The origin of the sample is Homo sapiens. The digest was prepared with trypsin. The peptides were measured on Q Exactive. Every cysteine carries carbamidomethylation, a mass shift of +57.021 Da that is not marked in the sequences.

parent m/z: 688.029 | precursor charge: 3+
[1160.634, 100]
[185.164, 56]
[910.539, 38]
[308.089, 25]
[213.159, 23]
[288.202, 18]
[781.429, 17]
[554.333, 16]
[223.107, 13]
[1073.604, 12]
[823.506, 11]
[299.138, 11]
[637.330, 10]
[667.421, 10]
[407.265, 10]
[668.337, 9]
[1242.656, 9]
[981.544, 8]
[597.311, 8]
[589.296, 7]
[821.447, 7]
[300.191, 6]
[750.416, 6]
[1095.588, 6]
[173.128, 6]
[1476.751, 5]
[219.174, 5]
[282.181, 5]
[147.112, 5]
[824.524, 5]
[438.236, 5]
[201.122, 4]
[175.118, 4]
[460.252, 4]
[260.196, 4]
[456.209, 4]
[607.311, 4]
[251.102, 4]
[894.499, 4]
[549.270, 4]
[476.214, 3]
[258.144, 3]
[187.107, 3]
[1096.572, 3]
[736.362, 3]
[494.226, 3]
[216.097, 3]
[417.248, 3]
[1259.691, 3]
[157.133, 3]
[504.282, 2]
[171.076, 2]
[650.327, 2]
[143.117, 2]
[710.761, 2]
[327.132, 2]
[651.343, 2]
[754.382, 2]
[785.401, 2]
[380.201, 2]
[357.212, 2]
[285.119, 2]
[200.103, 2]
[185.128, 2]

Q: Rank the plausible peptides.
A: QSSLGLSFFNSILAHGDLR
Estimated probability: 0.99
Other possibilities: n/a

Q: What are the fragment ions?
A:
m/z 175.118: y1
m/z 216.097: b2
m/z 285.119: b3-18
m/z 288.202: y2
m/z 456.209: b5-17
m/z 460.252: y4
m/z 597.311: y5
m/z 781.429: y7
m/z 981.544: y9
m/z 1095.588: y10
m/z 1242.656: y11
m/z 1476.751: y13

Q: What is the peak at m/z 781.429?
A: The annotation at m/z 781.429 is y7, which stands for the last 7 residues (LAHGDLR), charge 1+.

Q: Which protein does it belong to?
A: VPS35 endosomal protein-sorting factor-like (VPS35L, Q7Z3J2), residues 887 to 905.

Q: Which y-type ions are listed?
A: y1, y2, y4, y5, y7, y9, y10, y11 and y13.